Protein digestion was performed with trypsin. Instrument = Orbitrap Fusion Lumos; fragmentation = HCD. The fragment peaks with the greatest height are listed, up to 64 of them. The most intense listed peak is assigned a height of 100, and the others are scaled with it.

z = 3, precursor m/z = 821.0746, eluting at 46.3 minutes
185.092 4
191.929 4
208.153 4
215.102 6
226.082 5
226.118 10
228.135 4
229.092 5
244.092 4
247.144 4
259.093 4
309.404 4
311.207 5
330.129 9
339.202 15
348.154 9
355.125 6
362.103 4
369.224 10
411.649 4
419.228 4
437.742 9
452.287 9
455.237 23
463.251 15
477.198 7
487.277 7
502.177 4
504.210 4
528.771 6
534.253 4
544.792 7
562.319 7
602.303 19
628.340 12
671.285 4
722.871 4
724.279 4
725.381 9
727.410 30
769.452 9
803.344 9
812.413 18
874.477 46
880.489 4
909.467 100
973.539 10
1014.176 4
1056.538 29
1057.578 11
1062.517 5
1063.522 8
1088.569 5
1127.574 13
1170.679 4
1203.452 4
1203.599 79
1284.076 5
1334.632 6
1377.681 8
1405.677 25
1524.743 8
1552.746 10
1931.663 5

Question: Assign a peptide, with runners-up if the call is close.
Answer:
* SGVRVEVFVDDMAFPSYVSSAAK (prob. 99%)

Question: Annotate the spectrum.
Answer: 185.092 [internal-PS]; 215.102 [internal-VD]; 226.118 [b3-H2O+]; 247.144 [internal-VF]; 330.129 [internal-VDD]; 348.154 [internal-PSY]; 362.103 [internal-DDM]; 437.742 [b8++]; 455.237 [y9++]; 463.251 [y5+]; 477.198 [internal-FVDD]; 487.277 [b9++]; 528.771 [y10++]; 534.253 [internal-PSYVS]; 544.792 [b10++]; 562.319 [y6+]; 602.303 [b11++]; 628.340 [b6+]; 725.381 [y7+]; 727.410 [b7+]; 812.413 [y8+]; 874.477 [b8+]; 909.467 [y9+]; 973.539 [b9+]; 1056.538 [y10+]; 1088.569 [b10+]; 1127.574 [y11+]; 1203.599 [b11+]; 1334.632 [b12+]; 1377.681 [a13+]; 1405.677 [b13+]; 1524.743 [a14+]; 1552.746 [b14+]

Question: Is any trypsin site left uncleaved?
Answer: The number of missed sites is 1: after R4.

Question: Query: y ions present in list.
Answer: y5, y6, y7, y8, y9, y10 and y11.

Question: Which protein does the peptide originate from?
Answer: Putative lipid-binding protein (CTHT_0056130, G0SC68, Chaetomium thermophilum), residues 975 to 997.